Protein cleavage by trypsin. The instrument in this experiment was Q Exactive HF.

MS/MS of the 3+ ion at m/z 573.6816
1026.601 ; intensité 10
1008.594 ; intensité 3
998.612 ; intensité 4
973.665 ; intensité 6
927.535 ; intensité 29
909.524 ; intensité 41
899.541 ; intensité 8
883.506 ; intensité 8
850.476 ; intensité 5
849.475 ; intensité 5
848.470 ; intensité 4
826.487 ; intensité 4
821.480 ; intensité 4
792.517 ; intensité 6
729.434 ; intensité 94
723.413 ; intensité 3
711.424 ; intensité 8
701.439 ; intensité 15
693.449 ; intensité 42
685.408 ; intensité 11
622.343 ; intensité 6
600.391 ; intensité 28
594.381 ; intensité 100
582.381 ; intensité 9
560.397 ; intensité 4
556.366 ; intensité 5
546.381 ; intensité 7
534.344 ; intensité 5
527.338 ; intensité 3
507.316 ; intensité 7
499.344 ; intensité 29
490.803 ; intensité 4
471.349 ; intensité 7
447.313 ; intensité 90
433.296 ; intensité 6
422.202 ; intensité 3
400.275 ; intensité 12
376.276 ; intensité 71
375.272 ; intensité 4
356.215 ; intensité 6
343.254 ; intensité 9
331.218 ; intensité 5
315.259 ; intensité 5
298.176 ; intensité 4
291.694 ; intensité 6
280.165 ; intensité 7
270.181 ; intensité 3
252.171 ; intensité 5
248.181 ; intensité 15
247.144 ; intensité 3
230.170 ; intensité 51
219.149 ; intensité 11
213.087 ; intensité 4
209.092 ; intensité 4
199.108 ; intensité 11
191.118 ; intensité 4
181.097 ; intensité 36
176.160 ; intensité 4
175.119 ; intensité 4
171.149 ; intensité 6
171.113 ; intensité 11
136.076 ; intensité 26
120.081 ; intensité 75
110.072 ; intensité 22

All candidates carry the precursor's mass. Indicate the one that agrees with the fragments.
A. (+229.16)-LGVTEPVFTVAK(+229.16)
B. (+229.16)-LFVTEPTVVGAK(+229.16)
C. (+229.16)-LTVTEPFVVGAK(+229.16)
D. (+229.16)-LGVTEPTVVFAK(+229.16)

Result: D, (+229.16)-LGVTEPTVVFAK(+229.16).

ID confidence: confident
Identified fragments:
ion	m/z
imm F	120.081
PT-CO internal	171.113
PT-H2O internal	181.097
PT internal	199.108
VF-CO internal	219.149
whole tag	230.170
VF internal	247.144
PTV-H2O internal	280.165
PTV internal	298.176
a1	315.259
b1	343.254
y1	376.276
b2	400.275
y2	447.313
a3	471.349
b3	499.344
b4-H2O	582.381
y3	594.381
b4	600.391
y4	693.449
a5	701.439
b5-H2O	711.424
b5	729.434
y5	792.517
b6	826.487
a7	899.541
b7-H2O	909.524
b7	927.535
a8	998.612
b8-H2O	1008.594
b8	1026.601
Probably co-isolated: (+229.16)-TPVTGYFVDMK(+229.16)/3 at m/z 572.65, with y2 507.316, b3 527.338, y3 622.343, b5 685.408, b6 848.470